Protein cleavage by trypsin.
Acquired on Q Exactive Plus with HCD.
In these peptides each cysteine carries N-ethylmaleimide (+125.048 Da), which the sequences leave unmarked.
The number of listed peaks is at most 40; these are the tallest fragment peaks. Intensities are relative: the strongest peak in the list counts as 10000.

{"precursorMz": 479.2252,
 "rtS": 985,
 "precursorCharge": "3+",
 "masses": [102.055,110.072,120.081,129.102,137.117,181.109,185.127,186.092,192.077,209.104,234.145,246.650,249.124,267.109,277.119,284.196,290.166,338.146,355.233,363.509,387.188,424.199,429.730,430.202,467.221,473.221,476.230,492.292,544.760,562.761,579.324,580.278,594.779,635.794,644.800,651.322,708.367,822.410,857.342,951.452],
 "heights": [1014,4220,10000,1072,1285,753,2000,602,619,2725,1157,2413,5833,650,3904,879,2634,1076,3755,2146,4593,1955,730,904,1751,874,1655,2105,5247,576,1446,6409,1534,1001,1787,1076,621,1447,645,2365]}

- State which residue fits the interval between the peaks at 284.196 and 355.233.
  The separation is 71.037, consistent with alanine (A) at residue mass 71.037.

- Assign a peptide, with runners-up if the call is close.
  FEAHENESHAVR(+10)
Match probability: 0.99

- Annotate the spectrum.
  * 102.055 = Imm-E
* 110.072 = Imm-H
* 120.081 = Imm-F
* 181.109 = internal-AH-CO
* 185.127 = y1
* 209.104 = internal-AH
* 246.650 = y4^2
* 249.124 = a2
* 267.109 = internal-HE
* 277.119 = b2
* 284.196 = y2
* 290.166 = y5^2
* 338.146 = internal-EAH
* 355.233 = y3
* 363.509 = y9^3
* 387.188 = y10^3
* 430.202 = y11^3
* 467.221 = y8-H2O^2
* 473.221 = p-H2O^3
* 476.230 = y8^2
* 492.292 = y4
* 544.760 = y9^2
* 579.324 = y5
* 580.278 = y10^2
* 635.794 = y11-H2O^2
* 644.800 = y11^2
* 708.367 = y6
* 822.410 = y7
* 857.342 = b7
* 951.452 = y8